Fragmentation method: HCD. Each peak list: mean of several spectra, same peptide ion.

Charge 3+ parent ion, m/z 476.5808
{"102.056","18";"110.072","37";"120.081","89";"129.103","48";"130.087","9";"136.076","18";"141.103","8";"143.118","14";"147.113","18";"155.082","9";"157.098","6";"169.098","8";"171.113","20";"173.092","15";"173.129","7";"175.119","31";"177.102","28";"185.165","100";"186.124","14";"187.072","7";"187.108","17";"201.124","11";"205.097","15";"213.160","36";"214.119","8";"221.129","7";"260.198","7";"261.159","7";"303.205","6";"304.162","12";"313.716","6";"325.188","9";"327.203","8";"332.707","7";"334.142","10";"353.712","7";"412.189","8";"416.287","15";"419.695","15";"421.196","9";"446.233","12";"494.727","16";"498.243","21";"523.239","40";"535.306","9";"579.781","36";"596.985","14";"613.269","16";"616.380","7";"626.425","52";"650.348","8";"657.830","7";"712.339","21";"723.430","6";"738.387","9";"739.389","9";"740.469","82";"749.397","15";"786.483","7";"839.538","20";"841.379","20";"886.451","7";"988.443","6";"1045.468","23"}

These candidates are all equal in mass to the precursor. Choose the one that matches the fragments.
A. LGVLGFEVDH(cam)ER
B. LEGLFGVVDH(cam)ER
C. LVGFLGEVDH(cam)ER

A, which is LGVLGFEVDH(cam)ER.

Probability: 0.95
Assigned peaks: {"F immonium": 120.08, "y8²⁺": 523.24, "H immonium": 110.07, "y9²⁺": 579.78, "y1": 175.12, "y8": 1045.47, "y5": 712.34, "y3": 498.24, "b2": 171.11, "y6": 841.38, "E immonium": 102.06, "y4": 613.27, "y7²⁺": 494.73, "a2": 143.12, "y2": 304.16, "internal GFE": 334.14, "y6²⁺": 421.20, "y6-H2O²⁺": 412.19, "internal GVLG": 327.20, "y11²⁺": 657.83, "y7": 988.44}